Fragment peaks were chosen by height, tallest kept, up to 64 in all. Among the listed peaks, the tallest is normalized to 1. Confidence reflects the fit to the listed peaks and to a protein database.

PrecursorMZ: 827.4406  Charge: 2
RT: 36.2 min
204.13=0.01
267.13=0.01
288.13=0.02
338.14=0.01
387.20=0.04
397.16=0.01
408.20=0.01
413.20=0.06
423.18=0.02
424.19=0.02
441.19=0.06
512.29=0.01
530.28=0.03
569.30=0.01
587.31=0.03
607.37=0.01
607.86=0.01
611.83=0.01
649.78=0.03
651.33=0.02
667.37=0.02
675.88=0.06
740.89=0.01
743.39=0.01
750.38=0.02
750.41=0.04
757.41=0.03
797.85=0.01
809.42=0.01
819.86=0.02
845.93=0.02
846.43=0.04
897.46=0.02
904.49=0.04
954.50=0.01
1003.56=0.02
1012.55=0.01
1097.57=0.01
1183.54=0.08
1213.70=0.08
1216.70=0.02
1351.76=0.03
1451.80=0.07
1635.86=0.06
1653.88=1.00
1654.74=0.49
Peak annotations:
y2 +GK 204.13
y6 530.28
y7 +G 587.31
y9 +GL 757.41
y10 +F 904.49
y11 +V 1003.56
y13 +PL 1213.70
y14++ +H 675.88
y15 +T 1451.80
b4 441.19
b6 +PL 651.33
b7 +V 750.41
b8 +F 897.46
b9 +G 954.50
y6-H2O 512.29
y7-H2O 569.30
y14-NH3++ 667.37
b4-H2O 423.18
a4 413.20
precursor 1653.88
Candidate: MATHPLVFGLGPAGTGK
Chance of being right: 99%
Calculated mass: 1652.8708 Da | Error: -2.5 ppm | Intensity explained: 61% | Bonds covered: 10 of 16 | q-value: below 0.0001 | Protein's organism: Caulobacter vibrioides | Order not shown by the fragments: M1-A2, P5-L6, P12-T15, G16-K17

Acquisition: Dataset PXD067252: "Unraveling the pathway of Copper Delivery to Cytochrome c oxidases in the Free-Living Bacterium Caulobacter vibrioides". The sample was obtained from Caulobacter vibrioides NA1000. Recorded for this sample: strain: NA1000; material: whole cells. The protease used was trypsin. The mass spectrometer was timsTOF Pro.